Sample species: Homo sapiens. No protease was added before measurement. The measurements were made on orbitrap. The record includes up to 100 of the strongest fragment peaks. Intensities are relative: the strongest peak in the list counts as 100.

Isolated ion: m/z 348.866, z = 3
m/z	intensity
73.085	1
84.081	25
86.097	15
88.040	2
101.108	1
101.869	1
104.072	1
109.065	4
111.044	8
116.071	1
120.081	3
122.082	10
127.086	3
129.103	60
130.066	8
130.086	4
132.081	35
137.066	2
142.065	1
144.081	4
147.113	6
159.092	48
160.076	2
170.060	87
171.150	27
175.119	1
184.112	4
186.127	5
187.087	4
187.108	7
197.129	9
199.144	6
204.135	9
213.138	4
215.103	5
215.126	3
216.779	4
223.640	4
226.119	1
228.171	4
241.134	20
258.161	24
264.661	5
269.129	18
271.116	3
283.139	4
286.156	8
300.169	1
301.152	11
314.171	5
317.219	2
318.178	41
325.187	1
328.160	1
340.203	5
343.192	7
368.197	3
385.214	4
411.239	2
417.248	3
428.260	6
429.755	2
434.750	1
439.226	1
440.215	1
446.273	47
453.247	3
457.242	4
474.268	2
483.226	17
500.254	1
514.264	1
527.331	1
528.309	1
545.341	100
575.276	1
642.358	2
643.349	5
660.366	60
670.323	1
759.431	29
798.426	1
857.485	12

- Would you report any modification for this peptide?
  No, there is none to report.

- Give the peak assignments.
  545.341 -> y5, 129.103 -> y1-H2O, 660.366 -> y6, 159.092 -> imm(W), 446.273 -> y4, 318.178 -> y3, 759.431 -> y7, 171.150 -> int VV-CO, 84.081 -> imm(K-NH3), 258.161 -> a2, 301.152 -> y3-NH3, 204.135 -> y2, 286.156 -> b2, 187.108 -> y2-NH3, 343.192 -> prec-NH3³⁺, 147.113 -> y1, 428.260 -> y4-H2O, 199.144 -> int VV, 215.103 -> int VD, 643.349 -> y6-NH3, 314.171 -> int VVD, 264.661 -> y5-NH3²⁺, 457.242 -> int DVKN, 130.086 -> y1-NH3, 228.171 -> int VK, 223.640 -> y4²⁺, 215.126 -> y4-NH3²⁺, 429.755 -> y8²⁺, 88.040 -> imm(D), 642.358 -> y6-H2O, 300.169 -> y3-H2O, 101.108 -> imm(K), 500.254 -> b4

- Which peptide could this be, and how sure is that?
  1. WVVDVKNGK [0.99]

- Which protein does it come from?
  Sterol carrier protein 2 (SCP2, P22307), residues 474 to 482.